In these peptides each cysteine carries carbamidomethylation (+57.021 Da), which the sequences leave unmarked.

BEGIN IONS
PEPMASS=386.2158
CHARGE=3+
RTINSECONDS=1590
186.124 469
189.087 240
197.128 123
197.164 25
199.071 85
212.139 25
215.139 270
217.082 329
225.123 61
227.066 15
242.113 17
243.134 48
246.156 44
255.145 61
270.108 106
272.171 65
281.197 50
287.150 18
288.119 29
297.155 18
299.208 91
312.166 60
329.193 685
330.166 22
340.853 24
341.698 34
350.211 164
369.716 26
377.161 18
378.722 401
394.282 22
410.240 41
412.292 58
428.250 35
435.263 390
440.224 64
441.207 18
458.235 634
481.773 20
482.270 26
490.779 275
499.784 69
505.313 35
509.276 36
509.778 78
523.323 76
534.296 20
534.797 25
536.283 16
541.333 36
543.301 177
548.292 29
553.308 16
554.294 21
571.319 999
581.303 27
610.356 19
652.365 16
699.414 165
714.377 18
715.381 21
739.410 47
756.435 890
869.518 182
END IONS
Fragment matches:
272.171 → y2+ +PR
329.193 → y3+ +G
458.235 → y4+ +E
571.319 → y5+ +L
756.435 → y7+ +GK
378.722 → y7++
869.518 → y8+ +L
435.263 → y8++
499.784 → y9++ +E
543.301 → y10++ +S
288.119 → b3+ +ASE
255.145 → y2-NH3+
312.166 → y3-NH3+
440.224 → y4-H2O+
441.207 → y4-NH3+
553.308 → y5-H2O+
554.294 → y5-NH3+
739.410 → y7-NH3+
369.716 → y7-H2O++
490.779 → y9-H2O++
534.296 → y10-H2O++
270.108 → b3-H2O+
186.124 → GK internal
189.087 → SE-CO internal
199.071 → SE-H2O internal
215.139 → EL-CO internal
217.082 → SE internal
225.123 → EL-H2O internal
243.134 → EL internal
299.208 → LGK internal
330.166 → SEL internal
412.292 → LGKL internal
428.250 → ELGK internal
534.797 → y10-H2O++ isotope
Call: ASELGKLEGPR, probability 0.99
Calculated mass: 1155.6248 Da
Share of listed intensity explained: 85%
Bonds covered: 8 of 10
Protein: Endoplasmic oxidoreductin-1 (CTHT_0058530, G0SCV7)
Order taken from the database: G5-K6, P10-R11

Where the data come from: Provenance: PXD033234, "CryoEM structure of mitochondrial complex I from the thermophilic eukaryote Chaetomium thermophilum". The sample analysed here came from Thermochaetoides thermophila. Mitochondrial complex I was purified from the thermophilic fungus Chaetomium thermophilum for a cryo-EM structure study. A single proteomic run checks the protein composition of the purified complex. Recorded for this sample: material: purified mitochondrial complex I. Protein digestion was performed with trypsin. The fragmentation method was HCD, and the measurements were made on Orbitrap Fusion Lumos.